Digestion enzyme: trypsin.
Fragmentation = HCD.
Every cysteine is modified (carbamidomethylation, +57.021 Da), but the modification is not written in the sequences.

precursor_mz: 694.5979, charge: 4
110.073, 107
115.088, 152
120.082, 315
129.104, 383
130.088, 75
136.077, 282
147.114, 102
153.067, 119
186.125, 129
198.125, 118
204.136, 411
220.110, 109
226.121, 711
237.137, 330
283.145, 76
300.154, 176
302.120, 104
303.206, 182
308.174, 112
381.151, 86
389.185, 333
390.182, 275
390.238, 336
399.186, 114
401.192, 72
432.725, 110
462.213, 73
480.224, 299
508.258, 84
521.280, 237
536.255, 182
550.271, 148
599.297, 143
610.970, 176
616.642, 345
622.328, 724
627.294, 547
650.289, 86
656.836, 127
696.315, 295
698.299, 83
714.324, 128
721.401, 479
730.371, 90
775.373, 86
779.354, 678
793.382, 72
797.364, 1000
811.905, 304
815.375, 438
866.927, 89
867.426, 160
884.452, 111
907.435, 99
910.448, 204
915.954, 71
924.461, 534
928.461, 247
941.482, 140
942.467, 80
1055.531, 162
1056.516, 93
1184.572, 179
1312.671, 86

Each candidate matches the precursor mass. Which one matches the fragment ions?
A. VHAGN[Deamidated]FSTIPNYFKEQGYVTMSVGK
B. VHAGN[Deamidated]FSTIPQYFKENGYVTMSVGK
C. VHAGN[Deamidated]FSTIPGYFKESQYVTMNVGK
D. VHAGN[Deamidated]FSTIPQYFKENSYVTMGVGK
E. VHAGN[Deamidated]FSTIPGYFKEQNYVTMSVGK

Best fit: B
Ion types: b and y; matched: 18 for A, 23 for B, 12 for C, 19 for D and 17 for E.

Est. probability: 99%
Ions assigned: [(110.073, "immonium H"), (120.082, "immonium F"), (129.104, "y1-H2O"), (130.088, "y1-NH3"), (136.077, "immonium Y"), (147.114, "y1"), (186.125, "y2-H2O"), (198.125, "int. PQ-CO"), (204.136, "y2"), (226.121, "int. PQ"), (237.137, "b2"), (303.206, "y3"), (308.174, "b3"), (389.185, "int. PQY"), (390.238, "y4"), (399.186, "b8-H2O++"), (462.213, "b5-H2O"), (480.224, "b5"), (521.280, "y5"), (536.255, "int. PQYF"), (599.297, "a6"), (616.642, "y16+++"), (622.328, "y6"), (627.294, "b6"), (656.836, "y12++"), (696.315, "b7-H2O"), (714.324, "b7"), (721.401, "y7"), (730.371, "y13++"), (797.364, "b8-H2O"), (811.905, "y14++"), (815.375, "b8"), (866.927, "y15-H2O++"), (867.426, "y15-H2O++ M+1"), (910.448, "b9-H2O"), (915.954, "y16-NH3++"), (924.461, "y16++"), (928.461, "b9"), (941.482, "y9"), (1055.531, "y10"), (1184.572, "y11"), (1312.671, "y12")]